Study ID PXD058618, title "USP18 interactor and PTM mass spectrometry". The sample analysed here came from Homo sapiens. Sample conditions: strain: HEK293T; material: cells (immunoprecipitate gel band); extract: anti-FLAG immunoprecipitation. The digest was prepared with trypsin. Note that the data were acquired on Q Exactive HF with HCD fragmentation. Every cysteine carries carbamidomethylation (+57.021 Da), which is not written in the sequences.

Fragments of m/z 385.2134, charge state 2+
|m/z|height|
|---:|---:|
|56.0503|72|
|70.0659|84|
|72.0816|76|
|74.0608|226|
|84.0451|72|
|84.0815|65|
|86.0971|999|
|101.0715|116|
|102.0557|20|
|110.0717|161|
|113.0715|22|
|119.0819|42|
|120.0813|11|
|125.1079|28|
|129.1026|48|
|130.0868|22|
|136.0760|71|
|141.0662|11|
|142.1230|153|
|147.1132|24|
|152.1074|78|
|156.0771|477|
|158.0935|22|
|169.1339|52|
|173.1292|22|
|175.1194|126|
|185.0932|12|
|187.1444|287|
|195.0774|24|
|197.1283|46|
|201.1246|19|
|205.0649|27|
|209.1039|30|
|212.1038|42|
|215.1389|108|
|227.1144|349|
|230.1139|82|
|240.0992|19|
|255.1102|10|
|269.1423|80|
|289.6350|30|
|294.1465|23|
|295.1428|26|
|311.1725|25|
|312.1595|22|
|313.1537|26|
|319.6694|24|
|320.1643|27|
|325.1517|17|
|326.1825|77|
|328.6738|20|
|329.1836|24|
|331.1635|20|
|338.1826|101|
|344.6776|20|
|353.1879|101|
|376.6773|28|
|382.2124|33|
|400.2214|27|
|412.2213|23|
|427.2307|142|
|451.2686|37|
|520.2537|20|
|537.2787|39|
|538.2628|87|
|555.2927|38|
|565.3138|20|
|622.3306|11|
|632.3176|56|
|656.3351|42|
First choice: LTQTVAH, probability 0.99
PTMs: none; Chemical formula: C33H56N10O11; Monoisotopic mass: 768.4130 Da; Cleavages seen: 6 of 6; Organism: Homo sapiens; Precursor neutral mass: 768.412 Da; Specificity: one end was not made by the enzyme; Order not shown by the fragments: none
Annotated peaks:
mz,ion
156.08,y1
227.11,y2
326.18,y3
427.23,y4
555.29,y5
656.34,y6
328.67,y6++
215.14,b2
209.10,y2-H2O
537.28,y5-H2O
538.26,y5-NH3
269.14,y5-H2O++
319.67,y6-H2O++
320.16,y6-NH3++
197.13,b2-H2O
187.14,a2
173.13,int(TV-CO)
201.12,int(TV)
212.10,int(TQ-H2O)
230.11,int(TQ)
311.17,int(QTV-H2O)
313.15,int(TQT-H2O)
329.18,int(QTV)
331.16,int(TQT)
400.22,int(QTVA)
72.08,imm. V
74.06,imm. T
84.05,imm. Q-NH3
86.10,imm. L/I
101.07,imm. Q
110.07,imm. H